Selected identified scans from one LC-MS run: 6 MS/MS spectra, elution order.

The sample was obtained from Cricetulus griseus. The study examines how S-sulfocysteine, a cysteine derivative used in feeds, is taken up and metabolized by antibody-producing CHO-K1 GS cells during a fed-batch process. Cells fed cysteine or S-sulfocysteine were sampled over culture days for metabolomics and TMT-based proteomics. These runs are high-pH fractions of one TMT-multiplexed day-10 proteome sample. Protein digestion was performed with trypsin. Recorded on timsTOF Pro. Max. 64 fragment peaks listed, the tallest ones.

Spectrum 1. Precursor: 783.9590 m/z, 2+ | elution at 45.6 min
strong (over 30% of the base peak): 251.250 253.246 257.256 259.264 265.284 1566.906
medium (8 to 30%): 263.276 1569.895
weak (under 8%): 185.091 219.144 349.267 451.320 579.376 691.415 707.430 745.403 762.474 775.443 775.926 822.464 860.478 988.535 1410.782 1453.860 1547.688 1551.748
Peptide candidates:
  [+42.0106]-AAQK[+304.2071]DQQK[+304.2071], 0.90
Calculated mass: 1565.9023 Da | Precursor error: +0.8 ppm | Observed mass: 1565.903 Da
Fragment matches: y1 (451.32), y2 (579.38), y3 (707.43), y4 (822.46), y7 (1453.86), b2 (185.09), b5 (860.48), b6 (988.54), parent-NH3 2+ (775.44), parent (1566.91)

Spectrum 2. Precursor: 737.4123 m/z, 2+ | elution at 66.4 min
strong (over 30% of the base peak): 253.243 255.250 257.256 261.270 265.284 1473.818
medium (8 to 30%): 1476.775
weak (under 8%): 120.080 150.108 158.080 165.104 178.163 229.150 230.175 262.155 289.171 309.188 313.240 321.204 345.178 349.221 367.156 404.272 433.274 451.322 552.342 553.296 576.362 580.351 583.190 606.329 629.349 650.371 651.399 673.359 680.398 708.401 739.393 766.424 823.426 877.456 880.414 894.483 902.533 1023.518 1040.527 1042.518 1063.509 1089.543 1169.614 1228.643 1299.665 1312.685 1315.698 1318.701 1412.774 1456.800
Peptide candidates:
  [+304.2071]-QFQDAEK[+304.2071], 0.90
Calculated mass: 1472.8120 Da | Precursor error: -1.4 ppm | Observed mass: 1472.810 Da
Fragment matches: y1 (451.32), y3 (651.40), y4 (766.42), y5 (894.48), b1 (433.27), b2 (580.35), b3 (708.40), b4 (823.43), b6 (1023.52), y5-NH3 (877.46), a2 (552.34), a3 (680.40), parent (1473.82), Imm-F (120.08)

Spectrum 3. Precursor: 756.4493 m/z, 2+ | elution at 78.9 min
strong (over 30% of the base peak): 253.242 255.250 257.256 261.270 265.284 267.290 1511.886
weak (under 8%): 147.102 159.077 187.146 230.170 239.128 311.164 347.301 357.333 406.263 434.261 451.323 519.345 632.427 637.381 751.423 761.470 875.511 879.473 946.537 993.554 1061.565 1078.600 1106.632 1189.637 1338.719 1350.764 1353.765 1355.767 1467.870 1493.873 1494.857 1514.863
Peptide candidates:
  [+304.2071]-TLIENGEK[+304.2071], 0.90
Calculated mass: 1510.8852 Da | Precursor error: -0.8 ppm | Observed mass: 1510.884 Da
Fragment matches: y3 (637.38), y4 (751.42), y6 (993.55), y7 (1106.63), b1 (406.26), b2 (519.35), b3 (632.43), b4 (761.47), b5 (875.51), b7 (1061.57), parent (1511.89)

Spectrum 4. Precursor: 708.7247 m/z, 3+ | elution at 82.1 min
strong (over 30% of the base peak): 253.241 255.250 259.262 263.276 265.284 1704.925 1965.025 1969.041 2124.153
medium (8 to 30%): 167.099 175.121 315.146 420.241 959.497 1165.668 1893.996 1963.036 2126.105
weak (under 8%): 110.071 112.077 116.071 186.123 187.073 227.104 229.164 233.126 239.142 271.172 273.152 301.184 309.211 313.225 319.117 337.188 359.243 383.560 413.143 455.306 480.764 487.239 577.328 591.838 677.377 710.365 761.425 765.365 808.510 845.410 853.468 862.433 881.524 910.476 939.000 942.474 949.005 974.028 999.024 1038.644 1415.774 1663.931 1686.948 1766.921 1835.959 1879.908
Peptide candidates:
  [+304.2071]-DPSK[+304.2071]EPPYGADALR, 0.90
Calculated mass: 2123.1508 Da | Precursor error: +0.7 ppm | Observed mass: 2123.152 Da
Fragment matches: y1 (175.12), y3 (359.24), y5 2+ (273.15), y8 (862.43), y9 (959.50), y13 (1704.93), b1 (420.24), b5 (1165.67), y2-NH3 (271.17), y8-NH3 (845.41), y9-NH3 (942.47), b12-NH3 2+ (910.48), parent (2124.15)

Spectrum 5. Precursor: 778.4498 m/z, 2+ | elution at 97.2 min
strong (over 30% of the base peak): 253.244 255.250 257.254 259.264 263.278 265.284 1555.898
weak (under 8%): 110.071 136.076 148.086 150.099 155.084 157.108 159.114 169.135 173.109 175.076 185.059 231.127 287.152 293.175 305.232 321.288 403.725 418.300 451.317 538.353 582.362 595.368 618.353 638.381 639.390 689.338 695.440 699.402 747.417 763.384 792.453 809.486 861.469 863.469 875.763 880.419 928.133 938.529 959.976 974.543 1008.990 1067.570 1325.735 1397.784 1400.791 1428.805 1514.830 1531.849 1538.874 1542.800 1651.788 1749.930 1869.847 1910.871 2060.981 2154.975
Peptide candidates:
  [+304.2071]-IAEENIMK[+304.2071], 0.90
Calculated mass: 1554.8937 Da | Precursor error: -5.5 ppm | Observed mass: 1554.885 Da
Fragment matches: y1 (451.32), y2 (582.36), y3 (695.44), y4 (809.49), y5 (938.53), y6 (1067.57), b1 (418.30), b4 (747.42), b5 (861.47), b6 (974.54), y4-NH3 (792.45), parent (1555.90)

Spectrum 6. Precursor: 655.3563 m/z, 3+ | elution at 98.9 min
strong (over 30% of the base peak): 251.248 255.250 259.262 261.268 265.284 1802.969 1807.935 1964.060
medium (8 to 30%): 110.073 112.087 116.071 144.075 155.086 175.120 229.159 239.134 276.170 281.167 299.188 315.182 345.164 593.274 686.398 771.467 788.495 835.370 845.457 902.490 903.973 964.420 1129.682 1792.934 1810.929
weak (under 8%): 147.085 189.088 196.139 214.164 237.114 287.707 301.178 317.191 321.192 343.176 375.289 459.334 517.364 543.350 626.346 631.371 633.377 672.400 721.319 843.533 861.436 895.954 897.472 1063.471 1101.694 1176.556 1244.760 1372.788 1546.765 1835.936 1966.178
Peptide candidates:
  [+304.2071]-IRVDIVENQAMDTR, 0.90
Calculated mass: 1963.0481 Da | Precursor error: -0.5 ppm | Observed mass: 1963.047 Da
Fragment matches: y1 (175.12), y2 (276.17), y5 (593.27), y6 (721.32), y7 (835.37), y8 (964.42), y9 (1063.47), y10 (1176.56), y13 (1546.77), b2 2+ (287.71), b4 (788.50), b7 (1129.68), b9 2+ (686.40), b4-NH3 (771.47), a7 (1101.69), parent (1964.06), Imm-R-NH3 (112.09)